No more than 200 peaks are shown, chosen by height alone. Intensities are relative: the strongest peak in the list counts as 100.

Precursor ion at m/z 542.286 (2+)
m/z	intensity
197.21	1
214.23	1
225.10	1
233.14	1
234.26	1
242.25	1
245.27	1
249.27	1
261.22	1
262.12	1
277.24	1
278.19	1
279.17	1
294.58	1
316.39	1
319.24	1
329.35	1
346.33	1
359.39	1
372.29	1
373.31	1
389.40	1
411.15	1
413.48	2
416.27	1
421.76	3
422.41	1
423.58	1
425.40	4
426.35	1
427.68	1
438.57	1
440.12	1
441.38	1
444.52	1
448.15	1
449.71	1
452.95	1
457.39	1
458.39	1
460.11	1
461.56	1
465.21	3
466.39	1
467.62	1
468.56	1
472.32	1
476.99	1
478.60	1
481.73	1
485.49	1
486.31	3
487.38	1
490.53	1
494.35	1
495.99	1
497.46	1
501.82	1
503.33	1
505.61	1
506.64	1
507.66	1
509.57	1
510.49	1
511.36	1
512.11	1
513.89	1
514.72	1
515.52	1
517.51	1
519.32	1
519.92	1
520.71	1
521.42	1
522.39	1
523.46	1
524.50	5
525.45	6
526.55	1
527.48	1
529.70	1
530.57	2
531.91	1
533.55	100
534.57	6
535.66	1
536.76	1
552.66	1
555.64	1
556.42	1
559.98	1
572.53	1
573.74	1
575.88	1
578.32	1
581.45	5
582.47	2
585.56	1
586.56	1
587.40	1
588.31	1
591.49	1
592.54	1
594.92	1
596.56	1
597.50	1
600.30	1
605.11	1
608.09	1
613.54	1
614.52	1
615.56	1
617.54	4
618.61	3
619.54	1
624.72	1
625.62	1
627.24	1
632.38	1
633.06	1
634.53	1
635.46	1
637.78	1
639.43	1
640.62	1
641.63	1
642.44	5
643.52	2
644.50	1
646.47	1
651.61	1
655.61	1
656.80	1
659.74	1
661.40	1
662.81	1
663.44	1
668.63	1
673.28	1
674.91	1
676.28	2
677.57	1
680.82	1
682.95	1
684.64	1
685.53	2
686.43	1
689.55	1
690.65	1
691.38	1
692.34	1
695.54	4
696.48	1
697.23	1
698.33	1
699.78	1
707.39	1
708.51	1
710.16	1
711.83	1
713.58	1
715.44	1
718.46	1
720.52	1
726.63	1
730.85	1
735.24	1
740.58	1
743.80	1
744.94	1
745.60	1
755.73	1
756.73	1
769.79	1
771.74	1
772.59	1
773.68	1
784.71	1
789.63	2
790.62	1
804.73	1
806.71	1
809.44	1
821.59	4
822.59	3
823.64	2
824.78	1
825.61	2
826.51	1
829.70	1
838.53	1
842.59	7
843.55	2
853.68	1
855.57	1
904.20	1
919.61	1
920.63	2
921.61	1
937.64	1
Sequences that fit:
* QIFNGVFMK (prob. 0.99)
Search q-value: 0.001
Measured neutral mass: 1082.557 Da
Order taken from the database: Q1-I2, F7-K9
Assignments: 425.40 y3, 524.50 y4, 581.45 y5, 695.54 y6, 842.59 y7, 486.31 b4-NH3, 642.44 b6-NH3, 789.63 b7-NH3, 533.55 precursor-H2O^2, 426.35 y3 13C, 487.38 b4-NH3 13C, 582.47 y5 13C, 643.52 b6-NH3 13C, 696.48 y6 13C, 790.62 b7-NH3 13C, 843.55 y7 13C

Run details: Taxonomy: Selaginella moellendorffii. The sample: run type: fraction series; material: green tissue; extract: native protein extract, size exclusion chromatography; fraction: SEC fraction 05. The proteins underwent trypsin digestion. Spectra from Orbitrap Fusion Lumos. The fragment scans are low resolution (about ±0.5 m/z).